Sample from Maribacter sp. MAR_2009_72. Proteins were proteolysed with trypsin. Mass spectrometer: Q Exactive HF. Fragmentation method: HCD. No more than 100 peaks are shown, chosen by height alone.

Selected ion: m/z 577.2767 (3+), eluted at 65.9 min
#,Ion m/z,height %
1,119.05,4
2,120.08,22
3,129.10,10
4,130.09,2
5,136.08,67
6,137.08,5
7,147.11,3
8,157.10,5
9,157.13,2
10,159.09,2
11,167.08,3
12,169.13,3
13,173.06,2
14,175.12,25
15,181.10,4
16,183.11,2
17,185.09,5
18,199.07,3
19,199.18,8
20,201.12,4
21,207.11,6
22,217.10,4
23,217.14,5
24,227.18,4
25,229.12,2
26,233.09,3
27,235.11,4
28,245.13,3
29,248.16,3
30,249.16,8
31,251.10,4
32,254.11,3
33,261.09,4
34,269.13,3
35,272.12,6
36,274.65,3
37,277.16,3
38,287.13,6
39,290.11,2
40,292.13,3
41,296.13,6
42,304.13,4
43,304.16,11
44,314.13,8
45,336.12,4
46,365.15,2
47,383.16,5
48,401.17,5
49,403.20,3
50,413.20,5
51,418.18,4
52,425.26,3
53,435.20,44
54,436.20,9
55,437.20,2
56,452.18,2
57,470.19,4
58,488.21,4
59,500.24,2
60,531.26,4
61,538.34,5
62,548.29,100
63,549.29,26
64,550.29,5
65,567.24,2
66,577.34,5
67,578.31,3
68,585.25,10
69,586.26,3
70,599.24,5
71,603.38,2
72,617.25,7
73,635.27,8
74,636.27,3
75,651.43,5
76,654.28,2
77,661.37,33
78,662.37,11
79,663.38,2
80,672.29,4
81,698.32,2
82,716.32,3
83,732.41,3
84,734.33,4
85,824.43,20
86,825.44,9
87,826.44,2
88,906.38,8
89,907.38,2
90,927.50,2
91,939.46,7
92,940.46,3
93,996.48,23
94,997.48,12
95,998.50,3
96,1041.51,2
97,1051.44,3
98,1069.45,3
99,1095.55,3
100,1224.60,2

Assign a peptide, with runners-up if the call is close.
FSSPSEVGDYILMER
Confidence in the match: secure

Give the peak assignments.
120.08 [imm. F], 129.10 [VG-28 internal], 136.08 [imm. Y], 137.08 [imm. Y M+1], 157.10 [VG internal], 167.08 [SP-18 internal], 173.06 [GD internal], 175.12 [y1], 185.09 [SP internal], 199.18 [IL-28 internal], 201.12 [EV-28 internal], 207.11 [a2], 217.10 [b2-18], 217.14 [LM-28 internal], 227.18 [IL internal], 229.12 [EV internal], 233.09 [ME-28 internal], 235.11 [b2], 245.13 [LM internal], 249.16 [YI-28 internal], 254.11 [SSP-18 internal], 261.09 [ME internal], 272.12 [SSP internal], 274.65 [y4^2], 277.16 [YI internal], 287.13 [y2-17], 296.13 [PSE-18 internal], 304.13 [b3-18], 304.16 [y2], 314.13 [PSE internal], 336.12 [GDY internal], 401.17 [SPSE internal], 413.20 [PSEV internal], 418.18 [y3-17], 435.20 [y3], 436.20 [y3 M+1], 531.26 [y4-17], 548.29 [y4], 549.29 [y4 M+1], 550.29 [y4 M+2], 585.25 [PSEVGD internal], 586.26 [PSEVGD internal M+1], 617.25 [b6-18], 635.27 [b6], 636.27 [b6 M+1], 661.37 [y5], 662.37 [y5 M+1], 663.38 [y5 M+2], 716.32 [b7-18], 734.33 [b7], 824.43 [y6], 825.44 [y6 M+1], 826.44 [y6 M+2], 906.38 [b9], 939.46 [y7], 940.46 [y7 M+1], 996.48 [y8], 997.48 [y8 M+1], 998.50 [y8 M+2], 1051.44 [b10-18], 1069.45 [b10], 1095.55 [y9], 1224.60 [y10]

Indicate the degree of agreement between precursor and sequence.
m/z (calc) = 577.2749; error = +3.1 ppm.

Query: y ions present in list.
y1, y2, y3, y4, y5, y6, y7, y8, y9 and y10.

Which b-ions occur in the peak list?
b2, b6, b7, b9 and b10.